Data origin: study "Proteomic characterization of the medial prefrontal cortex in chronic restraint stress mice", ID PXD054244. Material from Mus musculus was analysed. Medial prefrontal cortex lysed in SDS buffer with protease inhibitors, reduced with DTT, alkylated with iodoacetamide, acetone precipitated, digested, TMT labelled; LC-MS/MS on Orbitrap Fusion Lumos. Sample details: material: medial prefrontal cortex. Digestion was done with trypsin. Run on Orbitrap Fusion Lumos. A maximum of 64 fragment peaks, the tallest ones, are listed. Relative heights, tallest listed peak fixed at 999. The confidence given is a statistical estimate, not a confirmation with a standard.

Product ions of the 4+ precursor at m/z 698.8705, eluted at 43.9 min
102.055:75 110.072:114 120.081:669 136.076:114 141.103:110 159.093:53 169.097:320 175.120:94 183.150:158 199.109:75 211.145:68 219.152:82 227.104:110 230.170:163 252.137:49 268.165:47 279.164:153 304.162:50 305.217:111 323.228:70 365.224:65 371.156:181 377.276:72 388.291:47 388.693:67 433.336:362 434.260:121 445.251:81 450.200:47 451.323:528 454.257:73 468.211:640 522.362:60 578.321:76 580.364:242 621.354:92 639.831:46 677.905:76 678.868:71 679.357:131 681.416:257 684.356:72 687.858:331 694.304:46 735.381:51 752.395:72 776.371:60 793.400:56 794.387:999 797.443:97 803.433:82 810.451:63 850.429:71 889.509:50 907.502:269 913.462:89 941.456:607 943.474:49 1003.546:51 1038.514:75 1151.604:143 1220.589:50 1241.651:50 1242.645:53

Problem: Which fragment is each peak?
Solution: y1+ +K(tmtpro) = 451.323; y2+ +E = 580.364; y3+ +T = 681.416; y4+ +E = 810.451; y5+ +P = 907.502; y5++ = 454.257; y10++ = 687.858; b1+ +(tmtpro)-E = 434.260; b3+ +SG = 578.321; b4+ +T = 679.357; b5+ +D = 794.387; b6+ +F = 941.456; b7+ +P = 1038.514; b8+ +I = 1151.604; y5-H2O+ = 889.509; y5-H2O++ = 445.251; b5-H2O+ = 776.371; a6+ = 913.462; int PA-CO = 141.103; int PA = 169.097; int PI-CO = 183.150; int PE-CO = 199.109; int PI = 211.145; int PE = 227.104; int PAV = 268.165; int PGTD = 371.156; int PPGTD = 468.211; imm. E = 102.055; imm. F = 120.081; tag ion = 305.217

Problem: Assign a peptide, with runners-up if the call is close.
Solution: (tmtpro)-ESGTDFPIPAVPPGTDPETEK(tmtpro)
Probability correct: 0.99